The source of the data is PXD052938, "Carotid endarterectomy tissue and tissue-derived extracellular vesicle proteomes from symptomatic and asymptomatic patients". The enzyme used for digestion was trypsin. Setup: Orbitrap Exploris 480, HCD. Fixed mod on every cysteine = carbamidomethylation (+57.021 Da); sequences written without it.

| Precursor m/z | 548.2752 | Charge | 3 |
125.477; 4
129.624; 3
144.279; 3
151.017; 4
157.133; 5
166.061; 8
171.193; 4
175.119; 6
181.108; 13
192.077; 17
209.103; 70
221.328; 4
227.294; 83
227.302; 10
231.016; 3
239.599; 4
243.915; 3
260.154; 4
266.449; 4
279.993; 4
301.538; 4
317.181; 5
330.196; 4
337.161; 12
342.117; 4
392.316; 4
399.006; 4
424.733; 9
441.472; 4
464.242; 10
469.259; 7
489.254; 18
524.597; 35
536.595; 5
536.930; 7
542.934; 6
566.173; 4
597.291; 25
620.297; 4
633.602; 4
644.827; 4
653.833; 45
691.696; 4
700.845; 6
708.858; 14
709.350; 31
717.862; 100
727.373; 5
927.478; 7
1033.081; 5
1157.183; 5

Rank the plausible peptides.
AHQITDESLESTRR
ID confidence: secure, 99%

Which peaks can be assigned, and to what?
y1 175.119, a2 181.108, b2 209.103, y4²⁺ 260.154, b3 337.161, y7²⁺ 424.733, y8²⁺ 489.254, y13³⁺ 524.597, y10²⁺ 597.291, y11-H2O²⁺ 644.827, y11²⁺ 653.833, y12-H2O²⁺ 708.858, y12-NH3²⁺ 709.350, y12²⁺ 717.862